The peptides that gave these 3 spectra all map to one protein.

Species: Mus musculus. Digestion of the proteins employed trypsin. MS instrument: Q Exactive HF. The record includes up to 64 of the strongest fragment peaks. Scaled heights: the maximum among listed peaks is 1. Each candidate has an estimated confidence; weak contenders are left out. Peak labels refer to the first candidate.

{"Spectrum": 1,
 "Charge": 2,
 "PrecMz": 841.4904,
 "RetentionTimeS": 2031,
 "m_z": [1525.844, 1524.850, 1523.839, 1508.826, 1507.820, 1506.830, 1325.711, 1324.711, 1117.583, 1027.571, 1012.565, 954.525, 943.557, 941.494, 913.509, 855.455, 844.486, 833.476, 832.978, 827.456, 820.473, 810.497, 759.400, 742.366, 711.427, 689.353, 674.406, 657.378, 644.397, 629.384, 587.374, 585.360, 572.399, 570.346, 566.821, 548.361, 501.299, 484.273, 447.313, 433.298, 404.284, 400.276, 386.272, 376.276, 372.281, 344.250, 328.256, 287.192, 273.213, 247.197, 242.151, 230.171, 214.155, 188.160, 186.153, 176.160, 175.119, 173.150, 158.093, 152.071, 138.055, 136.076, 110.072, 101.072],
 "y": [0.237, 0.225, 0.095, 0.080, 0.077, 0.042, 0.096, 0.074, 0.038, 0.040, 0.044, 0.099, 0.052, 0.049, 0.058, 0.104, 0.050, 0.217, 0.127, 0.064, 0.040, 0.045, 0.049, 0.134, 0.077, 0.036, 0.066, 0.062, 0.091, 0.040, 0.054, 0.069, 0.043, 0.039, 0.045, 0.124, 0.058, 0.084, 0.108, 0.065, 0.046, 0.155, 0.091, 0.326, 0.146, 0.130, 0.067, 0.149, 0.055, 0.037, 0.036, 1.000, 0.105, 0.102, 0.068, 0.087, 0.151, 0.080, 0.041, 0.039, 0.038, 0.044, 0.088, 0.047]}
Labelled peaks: {"imm. Y": 136.076, "whole tag": 230.171, "y1+": 376.276, "b1+": 386.272, "y2+": 447.313, "b2-NH3+": 484.273, "b2+": 501.299, "y3+": 548.361, "y4+": 711.427, "b5-NH3+": 742.366, "b5+": 759.400, "y5+": 810.497, "precursor-NH3++": 832.978, "precursor-NH3++ isotope": 833.476, "b6-NH3+": 855.455, "b7-NH3+": 954.525, "b8-NH3+": 1117.583}
Possible identities:
  [TMT6plex]-RDGSNIVYTAK[TMT6plex] (near certain)

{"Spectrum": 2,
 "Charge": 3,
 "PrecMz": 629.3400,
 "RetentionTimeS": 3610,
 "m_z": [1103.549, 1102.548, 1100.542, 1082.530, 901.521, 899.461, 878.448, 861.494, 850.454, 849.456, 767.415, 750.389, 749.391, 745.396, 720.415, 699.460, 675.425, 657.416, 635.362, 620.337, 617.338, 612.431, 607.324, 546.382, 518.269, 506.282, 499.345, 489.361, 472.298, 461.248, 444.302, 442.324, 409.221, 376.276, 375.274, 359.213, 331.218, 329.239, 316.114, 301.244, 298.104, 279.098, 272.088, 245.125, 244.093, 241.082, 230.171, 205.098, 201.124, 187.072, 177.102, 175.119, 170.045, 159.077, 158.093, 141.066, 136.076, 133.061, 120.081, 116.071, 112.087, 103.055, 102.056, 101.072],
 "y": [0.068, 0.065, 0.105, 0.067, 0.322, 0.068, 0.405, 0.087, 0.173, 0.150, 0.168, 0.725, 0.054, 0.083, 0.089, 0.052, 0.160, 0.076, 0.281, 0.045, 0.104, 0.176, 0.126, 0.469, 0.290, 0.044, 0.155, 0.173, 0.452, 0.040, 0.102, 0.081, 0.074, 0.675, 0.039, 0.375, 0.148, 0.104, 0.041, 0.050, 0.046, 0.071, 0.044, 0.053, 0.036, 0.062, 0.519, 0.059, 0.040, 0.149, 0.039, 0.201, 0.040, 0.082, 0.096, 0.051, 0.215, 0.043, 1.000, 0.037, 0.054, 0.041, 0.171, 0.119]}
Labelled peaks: {"imm. Q": 101.072, "imm. E": 102.056, "imm. F": 120.081, "imm. Y": 136.076, "internal GE-CO": 159.077, "internal FG-CO": 177.102, "internal GE": 187.072, "internal FG": 205.098, "whole tag": 230.171, "internal DQ": 244.093, "internal YD": 279.098, "internal GEE-H2O": 298.104, "internal GEE": 316.114, "a1+": 331.218, "b1+": 359.213, "y1+": 376.276, "a2+": 444.302, "b2+": 472.298, "y2+": 489.361, "y3+": 546.382, "b3+": 635.362, "y4-H2O+": 657.416, "y4+": 675.425, "b4+": 750.389, "a5+": 850.454, "y6+": 861.494, "b5+": 878.448, "b7+": 1082.530}
Possible identities:
  [TMT6plex]-EIYDQFGEEGLK[TMT6plex] (near certain)
Probable second peptide in the scan: [TMT6plex]-VIGLSSDLQQVGGASAR (3+), giving y1+ 175.119, b2+ 442.324, y5+ 461.248, b3+ 499.345, y6+ 518.269, b4+ 612.431, y7+ 617.338, b5+ 699.460, y8+ 745.396, b7+ 901.521

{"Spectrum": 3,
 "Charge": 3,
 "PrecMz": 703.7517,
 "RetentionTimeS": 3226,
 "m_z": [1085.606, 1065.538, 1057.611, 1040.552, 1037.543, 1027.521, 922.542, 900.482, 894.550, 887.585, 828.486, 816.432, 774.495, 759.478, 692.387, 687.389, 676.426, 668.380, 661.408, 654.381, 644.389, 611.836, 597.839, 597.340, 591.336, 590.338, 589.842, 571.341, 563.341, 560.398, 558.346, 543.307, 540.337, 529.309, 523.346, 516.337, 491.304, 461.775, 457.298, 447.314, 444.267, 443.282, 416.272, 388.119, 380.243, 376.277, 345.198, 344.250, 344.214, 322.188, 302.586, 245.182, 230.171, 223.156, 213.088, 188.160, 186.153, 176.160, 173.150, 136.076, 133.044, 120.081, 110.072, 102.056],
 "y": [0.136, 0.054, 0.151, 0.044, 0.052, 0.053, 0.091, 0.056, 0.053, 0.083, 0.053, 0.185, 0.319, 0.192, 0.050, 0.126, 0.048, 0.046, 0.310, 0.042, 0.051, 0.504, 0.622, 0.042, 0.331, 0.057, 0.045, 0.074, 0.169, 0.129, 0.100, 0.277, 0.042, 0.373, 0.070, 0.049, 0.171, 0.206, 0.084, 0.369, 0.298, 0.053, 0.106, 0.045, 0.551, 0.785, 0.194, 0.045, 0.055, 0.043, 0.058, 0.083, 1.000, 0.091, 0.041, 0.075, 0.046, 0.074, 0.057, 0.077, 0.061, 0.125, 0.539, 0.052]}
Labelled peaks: {"imm. H": 110.072, "imm. Y": 136.076, "whole tag": 230.171, "y1+": 376.277, "b3++": 380.243, "b4++": 461.775, "y2+": 491.304, "b5++": 543.307, "b6++": 611.836, "y4-NH3+": 644.389, "y4+": 661.408, "b7++": 668.380, "b3+": 759.478, "y5+": 774.495, "y6+": 887.585, "a4+": 894.550, "b4+": 922.542, "a5+": 1057.611, "b5+": 1085.606}
Possible identities:
  [TMT6plex]-GK[TMT6plex]DYYHILGIDK[TMT6plex] (near certain)
Probable second peptide in the scan: [TMT6plex]-NLTEEM[Oxidation]AGLDETIAK[TMT6plex] (3+), giving y2+ 447.314, b2+ 457.298, b3+ 558.346, y3+ 560.398, b4+ 687.389, b5+ 816.432

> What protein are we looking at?
DnaJ homolog subfamily B member 4 (Dnajb4, Q9D832).

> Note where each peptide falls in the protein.
GKDYYHILGIDK (2-13), EIYDQFGEEGLK (62-73), RDGSNIVYTAK (245-255).

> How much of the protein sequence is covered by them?
35 of 337 residues; coverage 10%.